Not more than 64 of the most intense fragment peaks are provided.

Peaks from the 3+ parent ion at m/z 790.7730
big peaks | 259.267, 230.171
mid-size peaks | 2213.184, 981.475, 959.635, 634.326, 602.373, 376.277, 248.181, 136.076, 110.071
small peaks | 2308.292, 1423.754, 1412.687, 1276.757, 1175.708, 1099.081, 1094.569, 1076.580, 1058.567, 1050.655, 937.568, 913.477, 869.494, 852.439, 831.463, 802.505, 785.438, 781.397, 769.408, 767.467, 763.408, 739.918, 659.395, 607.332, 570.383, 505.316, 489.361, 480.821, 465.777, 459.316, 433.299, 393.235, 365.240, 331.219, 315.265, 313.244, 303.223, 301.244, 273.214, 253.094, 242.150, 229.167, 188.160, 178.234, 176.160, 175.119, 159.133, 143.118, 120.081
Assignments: y1 +K[TMT6plex] (376.28), y2 +E (505.32), y3 +P (602.37), y4 +K[TMT6plex] (959.64), y6 +TD (1175.71), y7 +T (1276.76), b1 +[TMT6plex]-T (331.22), b4 +TSD (634.33), b5 +F (781.40), b6 +A (852.44), b7 +E (981.48), b8 +I (1094.57), a1 (303.22), imm(F) (120.08), whole tag (230.17)
First choice: [TMT6plex]-TTSDFAEITTDK[TMT6plex]PEK[TMT6plex] - 99%
Modifications: a TMT 6/10/11-plex tag on the N-terminus, a TMT 6/10/11-plex tag on K12 and a TMT 6/10/11-plex tag on K15 | Monoisotopic mass: 2369.2935 Da | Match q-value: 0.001 | Source protein: Large ribosomal subunit protein uL2 (rplB, P42919) | Termini: one end was not made by the enzyme | Order not shown by the fragments: T2-D4, T10-D11

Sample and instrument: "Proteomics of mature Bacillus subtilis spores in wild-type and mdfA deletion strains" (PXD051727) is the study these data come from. This sample is of Bacillus subtilis PY79 origin. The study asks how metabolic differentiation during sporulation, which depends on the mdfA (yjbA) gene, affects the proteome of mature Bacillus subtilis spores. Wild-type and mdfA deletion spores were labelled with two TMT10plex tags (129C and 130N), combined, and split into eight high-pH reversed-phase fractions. The protease used was trypsin. The mass spectrometer used for acquisition was Orbitrap Fusion.